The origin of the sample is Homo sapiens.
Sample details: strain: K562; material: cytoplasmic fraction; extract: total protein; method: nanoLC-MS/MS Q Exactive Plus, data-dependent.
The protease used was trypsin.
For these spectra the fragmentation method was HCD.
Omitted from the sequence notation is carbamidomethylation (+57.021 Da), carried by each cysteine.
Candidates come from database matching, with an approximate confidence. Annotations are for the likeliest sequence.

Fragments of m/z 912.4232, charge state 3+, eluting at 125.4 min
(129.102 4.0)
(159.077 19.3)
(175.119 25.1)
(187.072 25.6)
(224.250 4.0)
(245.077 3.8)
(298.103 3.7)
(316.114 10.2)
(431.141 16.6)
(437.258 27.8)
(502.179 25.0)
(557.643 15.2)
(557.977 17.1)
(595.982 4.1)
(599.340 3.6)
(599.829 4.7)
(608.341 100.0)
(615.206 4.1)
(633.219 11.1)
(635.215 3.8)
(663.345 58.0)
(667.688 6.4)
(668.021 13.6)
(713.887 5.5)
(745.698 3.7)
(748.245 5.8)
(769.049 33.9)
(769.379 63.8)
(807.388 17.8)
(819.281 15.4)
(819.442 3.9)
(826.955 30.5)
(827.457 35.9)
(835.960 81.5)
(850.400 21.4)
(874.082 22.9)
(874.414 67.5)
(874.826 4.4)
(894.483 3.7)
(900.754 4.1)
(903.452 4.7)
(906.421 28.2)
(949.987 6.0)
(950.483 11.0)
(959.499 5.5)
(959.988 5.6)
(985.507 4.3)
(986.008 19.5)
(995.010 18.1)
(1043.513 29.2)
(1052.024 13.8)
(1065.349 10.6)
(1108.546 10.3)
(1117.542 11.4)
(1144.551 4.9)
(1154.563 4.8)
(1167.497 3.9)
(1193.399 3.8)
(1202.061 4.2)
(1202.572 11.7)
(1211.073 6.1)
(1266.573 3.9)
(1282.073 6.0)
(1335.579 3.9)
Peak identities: 175.119 is y1 +R, 437.258 is y7^2+, 608.341 is y10^2+ +GRE, 835.960 is y15^2+, 1052.024 is y19^2+, 1117.542 is y20^2+ +M, 807.388 is y22^3+ +DA, 850.400 is y23^3+ +E, 874.082 is y24^3+ +A, 187.072 is b2 +DA, 316.114 is b3 +E, 431.141 is b4 +D, 502.179 is b5 +A, 633.219 is b6 +M, 748.245 is b7 +D, 819.281 is b8 +A, 1065.349 is b10 +MD, 1193.399 is b12 +GA, 599.340 is y10-18^2+, 599.829 is y10-17^2+, 713.887 is y12-17^2+, 826.955 is y15-18^2+, 949.987 is y17-18^2+, 950.483 is y17-17^2+, 1043.513 is y19-17^2+, 1108.546 is y20-18^2+, 1144.551 is y21-17^2+, 1202.061 is y22-17^2+, 298.103 is b3-18, 615.206 is b6-18, 159.077 is a2, 906.421 is p-18^3+, 245.077 is internal ED, 827.457 is y15-18^2+ M+1, 874.414 is y24^3+ M+1, 1202.572 is y22-17^2+ M+1
Rank 1: DAEDAMDAMDGAVLDGRELRVQMAR
Assignment confidence: confident
Next best: n/a
Modifications: none; Theoretical neutral mass: 2734.2473 Da; Protein: Serine/arginine-rich splicing factor 2 (SRSF2, Q01130); Measured neutral mass: 2734.248 Da